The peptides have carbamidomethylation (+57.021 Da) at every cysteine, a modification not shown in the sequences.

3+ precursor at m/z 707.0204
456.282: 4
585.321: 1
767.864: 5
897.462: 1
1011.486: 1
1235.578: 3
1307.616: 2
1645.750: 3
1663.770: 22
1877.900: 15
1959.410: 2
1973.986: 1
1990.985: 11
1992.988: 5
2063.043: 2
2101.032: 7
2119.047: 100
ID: GALK(hib)EEVASHDQEVEHVR
Estimated confidence: low
Measured neutral mass: 2118.039 Da
Assigned peaks: 2119.047 [precursor], 1663.770 [y14], 1877.900 [y15], 1990.985 [y16], 767.864 [y13^2+], 456.282 [b4], 1235.578 [y10], 1645.750 [y14-H2O], 585.321 [b5], 1011.486 [y8]

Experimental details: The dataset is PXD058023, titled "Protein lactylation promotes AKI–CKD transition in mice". The sample derives from Mus musculus. Protease: trypsin. The peptides were measured on timsTOF Pro. The software merged each recognised isotope cluster into one peak at charge 1.